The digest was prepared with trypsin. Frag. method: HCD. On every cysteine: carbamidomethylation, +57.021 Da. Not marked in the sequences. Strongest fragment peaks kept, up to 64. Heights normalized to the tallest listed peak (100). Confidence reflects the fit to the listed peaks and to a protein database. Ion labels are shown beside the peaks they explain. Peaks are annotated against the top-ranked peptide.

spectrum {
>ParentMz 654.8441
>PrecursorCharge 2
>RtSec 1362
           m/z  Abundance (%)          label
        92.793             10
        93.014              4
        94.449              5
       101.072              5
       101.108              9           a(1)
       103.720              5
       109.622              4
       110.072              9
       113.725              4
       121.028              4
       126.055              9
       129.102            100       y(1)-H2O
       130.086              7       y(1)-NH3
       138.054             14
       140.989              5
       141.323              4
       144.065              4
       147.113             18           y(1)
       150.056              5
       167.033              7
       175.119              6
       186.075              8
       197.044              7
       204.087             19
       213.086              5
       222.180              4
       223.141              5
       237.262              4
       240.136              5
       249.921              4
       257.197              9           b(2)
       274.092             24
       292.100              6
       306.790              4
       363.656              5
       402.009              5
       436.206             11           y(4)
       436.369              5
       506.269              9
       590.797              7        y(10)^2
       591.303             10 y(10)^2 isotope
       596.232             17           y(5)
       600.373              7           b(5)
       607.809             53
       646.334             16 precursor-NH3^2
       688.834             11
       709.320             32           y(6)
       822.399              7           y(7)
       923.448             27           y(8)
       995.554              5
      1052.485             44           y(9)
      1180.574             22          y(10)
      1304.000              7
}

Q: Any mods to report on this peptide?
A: Modifications to report: none.

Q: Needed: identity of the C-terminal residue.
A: Lysine, i.e. K.

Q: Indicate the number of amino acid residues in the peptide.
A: Number of residues: 11.

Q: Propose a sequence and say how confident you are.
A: KKETILCSSDK
ID confidence: 99%

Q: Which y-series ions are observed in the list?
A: y1, y4, y5, y6, y7, y8, y9 and y10.

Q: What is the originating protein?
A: Calsyntenin-1 (CLSTN1, O94985), residues 400 to 410.

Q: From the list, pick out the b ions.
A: b2 and b5.